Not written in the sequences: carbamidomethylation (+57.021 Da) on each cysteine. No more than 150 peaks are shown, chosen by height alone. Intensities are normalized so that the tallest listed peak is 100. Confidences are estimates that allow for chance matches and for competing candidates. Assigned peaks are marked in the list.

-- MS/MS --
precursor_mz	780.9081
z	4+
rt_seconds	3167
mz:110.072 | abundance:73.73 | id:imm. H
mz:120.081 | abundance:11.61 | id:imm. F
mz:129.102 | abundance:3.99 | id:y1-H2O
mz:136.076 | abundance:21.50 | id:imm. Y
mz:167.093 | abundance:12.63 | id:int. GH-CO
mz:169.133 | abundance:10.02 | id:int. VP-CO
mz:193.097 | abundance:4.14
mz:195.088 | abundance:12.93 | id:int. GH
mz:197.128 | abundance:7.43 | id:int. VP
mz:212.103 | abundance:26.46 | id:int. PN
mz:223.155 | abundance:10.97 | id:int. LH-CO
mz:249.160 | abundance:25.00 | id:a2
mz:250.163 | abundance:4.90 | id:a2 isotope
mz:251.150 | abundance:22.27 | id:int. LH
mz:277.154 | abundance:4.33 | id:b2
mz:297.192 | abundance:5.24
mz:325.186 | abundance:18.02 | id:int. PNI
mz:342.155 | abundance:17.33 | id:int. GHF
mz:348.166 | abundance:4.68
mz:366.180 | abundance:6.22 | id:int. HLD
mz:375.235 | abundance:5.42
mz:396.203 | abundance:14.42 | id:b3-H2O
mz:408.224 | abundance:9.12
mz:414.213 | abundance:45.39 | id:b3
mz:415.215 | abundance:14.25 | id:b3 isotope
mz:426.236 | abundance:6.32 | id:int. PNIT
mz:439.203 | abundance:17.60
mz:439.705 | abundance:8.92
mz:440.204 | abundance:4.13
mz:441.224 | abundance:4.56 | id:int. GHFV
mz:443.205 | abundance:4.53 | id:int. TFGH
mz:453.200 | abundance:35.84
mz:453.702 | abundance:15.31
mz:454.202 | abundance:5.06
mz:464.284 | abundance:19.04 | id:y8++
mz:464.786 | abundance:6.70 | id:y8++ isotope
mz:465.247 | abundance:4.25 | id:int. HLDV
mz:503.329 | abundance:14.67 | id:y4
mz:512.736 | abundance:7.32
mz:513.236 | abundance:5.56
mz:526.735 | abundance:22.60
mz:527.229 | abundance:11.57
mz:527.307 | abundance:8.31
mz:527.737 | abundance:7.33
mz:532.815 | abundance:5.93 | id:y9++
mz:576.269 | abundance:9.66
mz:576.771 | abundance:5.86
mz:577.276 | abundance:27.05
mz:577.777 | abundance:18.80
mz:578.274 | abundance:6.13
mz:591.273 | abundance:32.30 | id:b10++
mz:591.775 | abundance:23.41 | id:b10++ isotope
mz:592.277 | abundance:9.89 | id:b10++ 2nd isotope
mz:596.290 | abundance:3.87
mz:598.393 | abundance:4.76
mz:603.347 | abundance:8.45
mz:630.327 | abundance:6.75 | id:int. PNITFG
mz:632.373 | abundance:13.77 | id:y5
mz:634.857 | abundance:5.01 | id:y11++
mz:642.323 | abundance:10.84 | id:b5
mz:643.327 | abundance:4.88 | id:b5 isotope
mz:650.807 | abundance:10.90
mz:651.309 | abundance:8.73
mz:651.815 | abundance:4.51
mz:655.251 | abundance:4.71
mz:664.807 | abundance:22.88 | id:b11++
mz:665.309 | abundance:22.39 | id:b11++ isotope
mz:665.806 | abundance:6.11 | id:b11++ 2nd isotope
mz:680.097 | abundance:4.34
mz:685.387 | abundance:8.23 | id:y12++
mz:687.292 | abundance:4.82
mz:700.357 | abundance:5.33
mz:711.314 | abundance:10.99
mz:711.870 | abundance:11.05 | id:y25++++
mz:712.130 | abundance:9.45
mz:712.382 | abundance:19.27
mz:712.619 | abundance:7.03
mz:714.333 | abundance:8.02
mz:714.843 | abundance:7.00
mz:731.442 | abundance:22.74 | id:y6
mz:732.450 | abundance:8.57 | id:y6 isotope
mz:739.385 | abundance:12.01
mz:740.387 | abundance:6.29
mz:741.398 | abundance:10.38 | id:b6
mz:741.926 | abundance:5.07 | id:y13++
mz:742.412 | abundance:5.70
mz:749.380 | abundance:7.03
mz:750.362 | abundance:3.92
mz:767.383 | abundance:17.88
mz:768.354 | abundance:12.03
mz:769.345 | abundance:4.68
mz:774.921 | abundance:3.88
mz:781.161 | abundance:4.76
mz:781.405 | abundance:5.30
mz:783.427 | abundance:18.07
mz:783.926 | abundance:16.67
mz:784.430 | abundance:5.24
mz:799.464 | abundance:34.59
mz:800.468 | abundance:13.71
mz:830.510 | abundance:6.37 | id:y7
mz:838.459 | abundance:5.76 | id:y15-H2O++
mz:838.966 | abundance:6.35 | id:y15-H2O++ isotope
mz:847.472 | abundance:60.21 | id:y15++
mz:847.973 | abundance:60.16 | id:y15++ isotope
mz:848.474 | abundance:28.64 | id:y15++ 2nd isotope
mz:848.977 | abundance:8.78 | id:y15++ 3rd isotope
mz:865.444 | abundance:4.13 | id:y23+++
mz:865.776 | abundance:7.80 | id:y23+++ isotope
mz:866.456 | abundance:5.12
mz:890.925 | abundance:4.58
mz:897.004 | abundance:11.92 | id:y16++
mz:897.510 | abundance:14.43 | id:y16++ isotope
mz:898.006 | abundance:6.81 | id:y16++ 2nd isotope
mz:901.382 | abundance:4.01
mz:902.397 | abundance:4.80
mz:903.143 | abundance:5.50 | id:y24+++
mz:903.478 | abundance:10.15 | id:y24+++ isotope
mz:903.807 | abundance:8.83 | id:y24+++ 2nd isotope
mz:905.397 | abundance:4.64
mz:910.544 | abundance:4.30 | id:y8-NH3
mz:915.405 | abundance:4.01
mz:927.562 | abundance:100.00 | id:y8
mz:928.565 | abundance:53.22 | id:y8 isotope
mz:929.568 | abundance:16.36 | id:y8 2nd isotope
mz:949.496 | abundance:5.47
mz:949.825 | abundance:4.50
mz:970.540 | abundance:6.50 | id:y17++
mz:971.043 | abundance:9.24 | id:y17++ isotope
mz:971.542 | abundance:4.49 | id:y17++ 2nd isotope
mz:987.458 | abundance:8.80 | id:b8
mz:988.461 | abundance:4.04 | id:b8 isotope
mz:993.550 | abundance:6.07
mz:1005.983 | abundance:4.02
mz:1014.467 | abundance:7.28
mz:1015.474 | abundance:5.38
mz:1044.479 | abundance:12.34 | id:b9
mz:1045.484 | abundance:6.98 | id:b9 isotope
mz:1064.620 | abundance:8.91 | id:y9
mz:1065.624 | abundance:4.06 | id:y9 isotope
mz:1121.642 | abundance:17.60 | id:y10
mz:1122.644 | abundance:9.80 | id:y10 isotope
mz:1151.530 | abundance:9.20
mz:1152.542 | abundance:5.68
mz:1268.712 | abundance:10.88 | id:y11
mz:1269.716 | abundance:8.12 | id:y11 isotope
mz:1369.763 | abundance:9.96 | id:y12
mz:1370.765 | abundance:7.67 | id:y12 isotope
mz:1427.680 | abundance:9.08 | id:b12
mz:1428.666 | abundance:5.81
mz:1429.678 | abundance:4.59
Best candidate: YLHLDVMDGHFVPNITFGHPVVESLRK
Reliability: almost certain
Lower-ranked matches: none found
Modifications: none; Formula: C144H218N38O38S; Bond coverage: 20 of 26; Neutral mass: 3119.603 Da; Residues the ladder does not order: Y1-L2, M7-D8, P13-N14, S24-K27

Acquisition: Sample source (organism): Homo sapiens. Fragmentation | HCD.